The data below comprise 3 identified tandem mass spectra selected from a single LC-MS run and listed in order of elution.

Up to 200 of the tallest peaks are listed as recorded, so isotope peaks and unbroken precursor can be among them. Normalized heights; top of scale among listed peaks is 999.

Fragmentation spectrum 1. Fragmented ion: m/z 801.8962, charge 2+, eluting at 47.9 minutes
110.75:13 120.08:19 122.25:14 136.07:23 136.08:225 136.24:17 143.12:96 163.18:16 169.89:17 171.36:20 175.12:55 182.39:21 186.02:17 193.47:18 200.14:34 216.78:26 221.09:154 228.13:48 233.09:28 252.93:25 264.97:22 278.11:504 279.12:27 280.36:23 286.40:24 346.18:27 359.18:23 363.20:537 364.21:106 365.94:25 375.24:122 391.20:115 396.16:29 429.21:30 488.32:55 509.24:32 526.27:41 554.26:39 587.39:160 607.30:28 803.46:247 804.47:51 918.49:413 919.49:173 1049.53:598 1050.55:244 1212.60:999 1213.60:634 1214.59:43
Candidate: YGGIYMDTDVISIR
How sure: 0.99
Other candidates: -
Share of listed intensity explained: 79% | Cleavages seen: 9 of 13
Ion assignments: 175.12 [y1] | 375.24 [y3] | 488.32 [y4] | 587.39 [y5] | 918.49 [y8] | 1049.53 [y9] | 1212.60 [y10] | 221.09 [b2] | 278.11 [b3] | 391.20 [b4] | 554.26 [b5] | 363.20 [a4] | 228.13 [int. GGI] | 136.08 [imm. Y] | 279.12 [b3 isotope] | 364.21 [a4 isotope] | 919.49 [y8 isotope] | 1213.60 [y10 isotope]

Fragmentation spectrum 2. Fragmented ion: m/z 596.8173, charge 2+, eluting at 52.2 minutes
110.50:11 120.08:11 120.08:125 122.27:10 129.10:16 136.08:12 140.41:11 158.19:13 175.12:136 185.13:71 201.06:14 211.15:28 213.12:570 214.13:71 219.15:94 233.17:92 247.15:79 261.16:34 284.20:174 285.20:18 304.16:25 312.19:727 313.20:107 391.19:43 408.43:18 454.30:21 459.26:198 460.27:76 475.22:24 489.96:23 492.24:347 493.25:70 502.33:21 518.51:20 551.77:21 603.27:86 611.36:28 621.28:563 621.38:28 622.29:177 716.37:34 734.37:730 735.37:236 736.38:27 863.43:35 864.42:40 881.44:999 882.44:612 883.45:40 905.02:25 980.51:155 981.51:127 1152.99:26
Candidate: (ac)-GIVFLETSER
How sure: 0.99
Other candidates: -
Share of listed intensity explained: 94% | Cleavages seen: 8 of 9
Ion assignments: 175.12 [y1] | 304.16 [y2] | 391.19 [y3] | 492.24 [y4] | 621.28 [y5] | 734.37 [y6] | 881.44 [y7] | 980.51 [y8] | 213.12 [b2] | 312.19 [b3] | 459.26 [b4] | 475.22 [y4-NH3] | 603.27 [y5-H2O] | 863.43 [y7-H2O] | 185.13 [a2] | 284.20 [a3] | 219.15 [int. VF-CO] | 233.17 [int. FL-CO] | 247.15 [int. VF] | 261.16 [int. FL] | 120.08 [imm. F] | 214.13 [b2 isotope] | 285.20 [a3 isotope] | 313.20 [b3 isotope] | 460.27 [b4 isotope] | 493.25 [y4 isotope] | 622.29 [y5 isotope] | 735.37 [y6 isotope] | 736.38 [y6 2nd isotope] | 882.44 [y7 isotope] | 883.45 [y7 2nd isotope] | 981.51 [y8 isotope]

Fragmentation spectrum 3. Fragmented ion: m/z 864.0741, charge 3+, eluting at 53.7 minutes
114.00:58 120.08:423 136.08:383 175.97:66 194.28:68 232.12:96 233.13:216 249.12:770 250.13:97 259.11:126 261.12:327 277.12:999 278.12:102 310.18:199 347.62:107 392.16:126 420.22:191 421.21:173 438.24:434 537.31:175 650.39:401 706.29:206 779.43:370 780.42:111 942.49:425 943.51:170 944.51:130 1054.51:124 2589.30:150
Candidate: EFIPYMANEYNFQYELVQYK via the M+1 peak
How sure: 0.90
Other candidates: -
Share of listed intensity explained: 85% | Cleavages seen: 7 of 19
Ion assignments: 310.18 [y2] | 438.24 [y3] | 537.31 [y4] | 650.39 [y5] | 779.43 [y6] | 942.49 [y7] | 277.12 [b2] | 420.22 [y3-H2O] | 421.21 [y3-NH3] | 259.11 [b2-H2O] | 249.12 [a2] | 233.13 [int. PY-CO] | 261.12 [int. PY] | 392.16 [int. PYM] | 706.29 [int. PYMANE] | 120.08 [imm. F] | 136.08 [imm. Y] | 250.13 [a2 isotope] | 278.12 [b2 isotope]

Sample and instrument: Sample organism: Homo sapiens. The peptides come from proteins digested with trypsin. These are HCD spectra.